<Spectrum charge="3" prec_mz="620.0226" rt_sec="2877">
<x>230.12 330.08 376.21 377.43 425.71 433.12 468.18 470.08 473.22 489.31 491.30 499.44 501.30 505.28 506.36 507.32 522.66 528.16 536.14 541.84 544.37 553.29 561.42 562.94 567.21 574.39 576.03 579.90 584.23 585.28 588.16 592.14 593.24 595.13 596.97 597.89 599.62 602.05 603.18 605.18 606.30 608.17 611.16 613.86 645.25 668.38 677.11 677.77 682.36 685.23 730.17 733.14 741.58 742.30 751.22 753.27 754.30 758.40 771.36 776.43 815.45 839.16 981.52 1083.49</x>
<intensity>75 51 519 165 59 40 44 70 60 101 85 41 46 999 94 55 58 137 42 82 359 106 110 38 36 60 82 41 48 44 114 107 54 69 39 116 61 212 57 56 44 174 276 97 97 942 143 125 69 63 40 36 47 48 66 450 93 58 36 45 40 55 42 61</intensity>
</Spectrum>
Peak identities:
376.21	y1
425.71	b7 2+
491.30	b8 2+
505.28	y2
506.36	y2 iso1
541.84	b9 2+
544.37	y8-H2O 2+
553.29	y8 2+
561.42	b10-H2O 2+
645.25	y10 2+
668.38	b12-H2O 2+
677.77	b12 2+
682.36	b5
753.27	b6
754.30	b6 iso1
758.40	y5-H2O
776.43	y5
981.52	b8
Sequences that fit:
1. (tmt)-QGGPLAPMTGTIEK(tmt), probability 99%
Formula: C76[13C]8H142N18[15N]2O24S; Calculated monoisotopic mass: 1857.0436 Da; Bond coverage: 8 of 13; From protein: Methylcrotonoyl-CoA carboxylase subunit alpha, mitochondrial (MCCC1, Q96RQ3); Protein's organism: Homo sapiens; Measured neutral mass: 1857.046 Da; Cleavage: one end was not made by the enzyme

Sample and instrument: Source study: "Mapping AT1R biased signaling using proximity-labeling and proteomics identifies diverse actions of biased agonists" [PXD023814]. The biological source of the sample is Homo sapiens. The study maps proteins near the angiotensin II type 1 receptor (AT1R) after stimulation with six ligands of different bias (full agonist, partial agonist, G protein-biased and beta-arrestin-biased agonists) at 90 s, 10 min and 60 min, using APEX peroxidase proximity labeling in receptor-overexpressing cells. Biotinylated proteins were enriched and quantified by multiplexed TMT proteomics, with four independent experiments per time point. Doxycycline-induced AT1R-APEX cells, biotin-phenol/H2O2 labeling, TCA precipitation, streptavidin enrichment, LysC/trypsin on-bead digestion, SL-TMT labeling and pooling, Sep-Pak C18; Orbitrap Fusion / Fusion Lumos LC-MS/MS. Digestion protease: trypsin. Fragmentation was done with CID. Fragment masses are of low resolution, good to about 0.5 m/z.